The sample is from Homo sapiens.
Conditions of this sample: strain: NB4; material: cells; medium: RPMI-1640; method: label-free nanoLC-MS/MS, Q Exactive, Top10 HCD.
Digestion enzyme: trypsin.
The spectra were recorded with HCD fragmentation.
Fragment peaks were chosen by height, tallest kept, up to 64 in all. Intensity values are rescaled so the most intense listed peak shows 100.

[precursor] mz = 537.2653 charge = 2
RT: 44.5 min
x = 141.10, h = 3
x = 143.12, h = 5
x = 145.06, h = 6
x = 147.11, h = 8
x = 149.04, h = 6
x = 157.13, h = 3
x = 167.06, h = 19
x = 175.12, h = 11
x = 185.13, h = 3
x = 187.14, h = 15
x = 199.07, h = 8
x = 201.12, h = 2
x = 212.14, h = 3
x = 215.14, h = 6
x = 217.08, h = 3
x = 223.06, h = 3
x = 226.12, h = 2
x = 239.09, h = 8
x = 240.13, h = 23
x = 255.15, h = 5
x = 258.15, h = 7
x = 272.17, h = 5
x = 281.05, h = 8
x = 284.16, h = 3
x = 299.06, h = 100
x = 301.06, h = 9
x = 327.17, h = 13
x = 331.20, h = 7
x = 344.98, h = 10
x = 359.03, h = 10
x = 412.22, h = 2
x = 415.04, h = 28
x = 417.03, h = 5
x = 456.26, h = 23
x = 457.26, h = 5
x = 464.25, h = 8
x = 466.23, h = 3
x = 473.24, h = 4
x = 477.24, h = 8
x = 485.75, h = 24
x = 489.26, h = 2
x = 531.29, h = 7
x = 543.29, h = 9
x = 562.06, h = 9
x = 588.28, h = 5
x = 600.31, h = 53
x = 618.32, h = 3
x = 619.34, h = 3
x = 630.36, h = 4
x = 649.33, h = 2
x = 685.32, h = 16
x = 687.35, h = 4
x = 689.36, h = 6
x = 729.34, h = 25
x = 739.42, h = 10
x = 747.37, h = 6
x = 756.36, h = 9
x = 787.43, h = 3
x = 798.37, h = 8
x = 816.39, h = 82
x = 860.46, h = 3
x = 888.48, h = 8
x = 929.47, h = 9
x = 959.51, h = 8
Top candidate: [+43.0058]-TISEGSPSPR (prob. 0.99)
Formula: C43H72N14O18
Precursor error: +1.1 ppm
Bonds covered: 8 of 9
Organism: Homo sapiens
Neutral mass: 1072.516 Da
Assignments:
x = 141.10, h = 3, id = unassigned
x = 143.12, h = 5, id = unassigned
x = 145.06, h = 6, id = b1+
x = 147.11, h = 8, id = unassigned
x = 149.04, h = 6, id = unassigned
x = 157.13, h = 3, id = unassigned
x = 167.06, h = 19, id = unassigned
x = 175.12, h = 11, id = y1+
x = 185.13, h = 3, id = unassigned
x = 187.14, h = 15, id = unassigned
x = 199.07, h = 8, id = unassigned
x = 201.12, h = 2, id = unassigned
x = 212.14, h = 3, id = unassigned
x = 215.14, h = 6, id = unassigned
x = 217.08, h = 3, id = unassigned
x = 223.06, h = 3, id = unassigned
x = 226.12, h = 2, id = unassigned
x = 239.09, h = 8, id = unassigned
x = 240.13, h = 23, id = b2-H2O+
x = 255.15, h = 5, id = y2-NH3+
x = 258.15, h = 7, id = b2+
x = 272.17, h = 5, id = y2+
x = 281.05, h = 8, id = unassigned
x = 284.16, h = 3, id = unassigned
x = 299.06, h = 100, id = unassigned
x = 301.06, h = 9, id = unassigned
x = 327.17, h = 13, id = b3-H2O+
x = 331.20, h = 7, id = unassigned
x = 344.98, h = 10, id = unassigned
x = 359.03, h = 10, id = unassigned
x = 412.22, h = 2, id = unassigned
x = 415.04, h = 28, id = unassigned
x = 417.03, h = 5, id = unassigned
x = 456.26, h = 23, id = y4+
x = 457.26, h = 5, id = unassigned
x = 464.25, h = 8, id = unassigned
x = 466.23, h = 3, id = unassigned
x = 473.24, h = 4, id = unassigned
x = 477.24, h = 8, id = unassigned
x = 485.75, h = 24, id = unassigned
x = 489.26, h = 2, id = unassigned
x = 531.29, h = 7, id = unassigned
x = 543.29, h = 9, id = y5+
x = 562.06, h = 9, id = unassigned
x = 588.28, h = 5, id = unassigned
x = 600.31, h = 53, id = y6+
x = 618.32, h = 3, id = unassigned
x = 619.34, h = 3, id = unassigned
x = 630.36, h = 4, id = unassigned
x = 649.33, h = 2, id = unassigned
x = 685.32, h = 16, id = unassigned
x = 687.35, h = 4, id = unassigned
x = 689.36, h = 6, id = unassigned
x = 729.34, h = 25, id = y7+
x = 739.42, h = 10, id = unassigned
x = 747.37, h = 6, id = unassigned
x = 756.36, h = 9, id = unassigned
x = 787.43, h = 3, id = unassigned
x = 798.37, h = 8, id = y8-H2O+
x = 816.39, h = 82, id = y8+
x = 860.46, h = 3, id = unassigned
x = 888.48, h = 8, id = unassigned
x = 929.47, h = 9, id = y9+
x = 959.51, h = 8, id = unassigned